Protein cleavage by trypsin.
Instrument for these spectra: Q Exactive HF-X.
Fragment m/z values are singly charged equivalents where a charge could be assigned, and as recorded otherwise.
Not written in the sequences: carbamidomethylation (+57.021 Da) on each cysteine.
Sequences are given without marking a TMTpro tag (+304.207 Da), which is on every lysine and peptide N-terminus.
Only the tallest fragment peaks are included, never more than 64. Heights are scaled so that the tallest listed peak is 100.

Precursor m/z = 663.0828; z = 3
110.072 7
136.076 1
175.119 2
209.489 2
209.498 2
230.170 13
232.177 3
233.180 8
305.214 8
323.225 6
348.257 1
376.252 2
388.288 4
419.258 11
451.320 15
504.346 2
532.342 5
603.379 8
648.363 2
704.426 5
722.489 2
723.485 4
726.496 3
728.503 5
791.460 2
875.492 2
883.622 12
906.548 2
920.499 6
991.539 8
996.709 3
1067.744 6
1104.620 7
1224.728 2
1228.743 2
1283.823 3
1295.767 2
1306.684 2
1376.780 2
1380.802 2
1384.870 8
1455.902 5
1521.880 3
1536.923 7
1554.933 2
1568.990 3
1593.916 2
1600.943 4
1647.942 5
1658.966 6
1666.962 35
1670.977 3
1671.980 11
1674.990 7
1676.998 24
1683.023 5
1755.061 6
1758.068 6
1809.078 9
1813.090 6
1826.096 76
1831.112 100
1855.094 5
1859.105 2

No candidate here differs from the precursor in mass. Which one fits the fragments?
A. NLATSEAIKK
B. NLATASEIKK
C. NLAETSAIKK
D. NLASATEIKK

A, NLATSEAIKK. Matched b and y ions per candidate: 17 for A, 14 for B, 14 for C and 12 for D.

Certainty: 99%
Peak assignments: 451.320: y1, 883.622: y2, 419.258: b1, 305.214: intact tag, 603.379: b3, 1384.870: y7, 991.539: b7, 1536.923: b9, 1104.620: b8, 1067.744: y4, 920.499: b6, 532.342: b2, 1455.902: y8, 704.426: b4, 1568.990: y9, 996.709: y3, 1283.823: y6, 504.346: a2, 791.460: b5